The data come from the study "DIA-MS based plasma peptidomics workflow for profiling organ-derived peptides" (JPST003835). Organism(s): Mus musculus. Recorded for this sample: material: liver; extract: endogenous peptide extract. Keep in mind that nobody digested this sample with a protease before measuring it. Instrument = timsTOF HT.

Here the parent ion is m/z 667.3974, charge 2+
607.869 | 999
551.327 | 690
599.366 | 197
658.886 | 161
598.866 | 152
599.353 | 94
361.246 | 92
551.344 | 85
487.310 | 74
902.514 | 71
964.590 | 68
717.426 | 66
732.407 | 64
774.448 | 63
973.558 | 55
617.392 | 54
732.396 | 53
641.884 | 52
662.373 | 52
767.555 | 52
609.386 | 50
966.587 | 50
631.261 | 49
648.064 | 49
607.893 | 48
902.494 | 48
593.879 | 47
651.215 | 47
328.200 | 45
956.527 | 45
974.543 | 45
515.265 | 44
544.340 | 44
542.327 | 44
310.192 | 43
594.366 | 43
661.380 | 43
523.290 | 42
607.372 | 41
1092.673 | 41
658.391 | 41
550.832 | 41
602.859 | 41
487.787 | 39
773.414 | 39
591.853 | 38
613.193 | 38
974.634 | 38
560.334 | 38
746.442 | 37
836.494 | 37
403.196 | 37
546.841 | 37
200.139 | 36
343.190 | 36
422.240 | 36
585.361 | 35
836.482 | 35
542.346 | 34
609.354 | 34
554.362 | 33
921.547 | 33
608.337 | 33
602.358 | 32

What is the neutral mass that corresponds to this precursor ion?
1332.780 Da, i.e. (m/z − 1.00728) × 2.

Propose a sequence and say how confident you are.
[+42.0106]-AQKKYLQAKLT [99%]

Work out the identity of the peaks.
ion	m/z
y3	361.25
y5	560.33
y7	836.48
y8	964.59
y9	1092.67
y9++	546.84
b6	774.45
b7	902.51
b8	973.56
b9++	551.33
b10++	607.87
y5-H2O	542.33
y10-NH3++	602.36
b8-NH3	956.53
b10-H2O++	598.87
b10-NH3++	599.35
precursor-H2O++	658.39
precursor-NH3++	658.89
internal-AK	200.14
internal-QAK	328.20
b10-H2O++ isotope	599.37
y10-NH3++ isotope	602.86

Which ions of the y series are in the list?
y3, y5, y7, y8 and y9.